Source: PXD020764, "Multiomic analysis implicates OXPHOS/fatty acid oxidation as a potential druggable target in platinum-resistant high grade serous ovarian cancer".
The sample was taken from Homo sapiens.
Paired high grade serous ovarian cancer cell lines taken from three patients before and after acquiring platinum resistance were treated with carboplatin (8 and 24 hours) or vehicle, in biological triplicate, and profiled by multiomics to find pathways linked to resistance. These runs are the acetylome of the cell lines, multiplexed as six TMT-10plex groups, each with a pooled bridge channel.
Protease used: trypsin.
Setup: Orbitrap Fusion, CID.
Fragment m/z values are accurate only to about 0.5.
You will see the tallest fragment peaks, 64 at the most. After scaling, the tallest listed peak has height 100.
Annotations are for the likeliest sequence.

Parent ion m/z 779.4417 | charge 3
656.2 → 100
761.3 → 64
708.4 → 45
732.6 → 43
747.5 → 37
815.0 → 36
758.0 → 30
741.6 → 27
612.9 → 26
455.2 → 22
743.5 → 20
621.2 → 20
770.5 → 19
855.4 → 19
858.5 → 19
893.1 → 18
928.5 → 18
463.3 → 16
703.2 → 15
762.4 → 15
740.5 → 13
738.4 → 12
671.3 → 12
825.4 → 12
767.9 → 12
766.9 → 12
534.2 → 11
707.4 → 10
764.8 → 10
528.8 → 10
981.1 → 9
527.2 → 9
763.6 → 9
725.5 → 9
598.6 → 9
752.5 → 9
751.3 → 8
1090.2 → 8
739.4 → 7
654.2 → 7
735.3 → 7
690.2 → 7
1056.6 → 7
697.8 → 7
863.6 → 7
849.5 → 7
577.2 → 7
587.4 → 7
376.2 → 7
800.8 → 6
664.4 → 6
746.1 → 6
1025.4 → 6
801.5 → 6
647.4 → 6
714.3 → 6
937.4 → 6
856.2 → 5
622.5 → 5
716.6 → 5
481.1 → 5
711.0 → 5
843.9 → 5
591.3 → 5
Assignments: 376.2: y1 +K(tmt), 463.3: y2 +S, 534.2: y3 +A, 621.2: y4 +S, 708.4: y5 +S, 855.4: y6 +F, 1025.4: y7 +K(ac), 697.8: y11++, 587.4: b1 +(tmt)-K(tmt), 1056.6: b5, 528.8: b5++, 612.9: b7++ +PA, 656.2: b8++ +S, 741.6: b9++ +K(ac), 815.0: b10++ +F, 858.5: b11++ +S, 981.1: b14++ +SAS, 732.6: b9-H2O++, 893.1: b12-H2O++, 928.5: b13-H2O++, 856.2: y6 isotope
Best hit: (tmt)-K(tmt)PEENPASK(ac)FSSASK(tmt) 0.99
Molecular formula: C95[13C]12H173N22[15N]3O32 | Intensity explained: 48% | Bonds covered: 11 of 14 | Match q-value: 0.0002 | Protein: Eukaryotic translation initiation factor 4B (EIF4B, P23588) | Location: 578-592 | Species: Homo sapiens | Precursor neutral mass: 2335.303 Da